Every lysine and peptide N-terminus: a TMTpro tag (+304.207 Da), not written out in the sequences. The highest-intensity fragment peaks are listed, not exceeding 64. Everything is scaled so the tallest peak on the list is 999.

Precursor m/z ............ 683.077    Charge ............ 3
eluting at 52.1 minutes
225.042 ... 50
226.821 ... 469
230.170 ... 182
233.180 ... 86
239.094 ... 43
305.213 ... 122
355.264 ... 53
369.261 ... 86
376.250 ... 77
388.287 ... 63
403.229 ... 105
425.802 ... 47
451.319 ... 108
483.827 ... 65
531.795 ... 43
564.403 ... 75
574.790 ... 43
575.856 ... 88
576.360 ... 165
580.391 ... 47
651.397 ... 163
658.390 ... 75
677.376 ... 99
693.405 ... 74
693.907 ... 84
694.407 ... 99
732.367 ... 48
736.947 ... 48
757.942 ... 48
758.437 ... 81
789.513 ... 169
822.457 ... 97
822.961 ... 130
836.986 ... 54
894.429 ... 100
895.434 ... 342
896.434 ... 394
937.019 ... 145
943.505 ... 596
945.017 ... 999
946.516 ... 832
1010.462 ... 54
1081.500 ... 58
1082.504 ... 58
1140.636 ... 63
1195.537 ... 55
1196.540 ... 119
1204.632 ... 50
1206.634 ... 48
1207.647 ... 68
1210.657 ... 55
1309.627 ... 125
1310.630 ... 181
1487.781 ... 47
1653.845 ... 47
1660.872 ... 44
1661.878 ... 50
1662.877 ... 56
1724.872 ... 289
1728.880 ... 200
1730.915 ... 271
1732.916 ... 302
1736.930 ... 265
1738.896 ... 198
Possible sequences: {"AAESGVSRPVPQLK": "90%"}
Modified residues: only the fixed ones; Monoisotopic mass: 2046.2083 Da; Explained intensity: 6%; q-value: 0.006
Explained peaks:
ion	m/z
whole tag	305.213
b1	376.250
y1	451.319
b8^2	531.795
y2	564.403
y4	789.513

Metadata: enzyme=trypsin. Acquisition instrument: Orbitrap Fusion Lumos.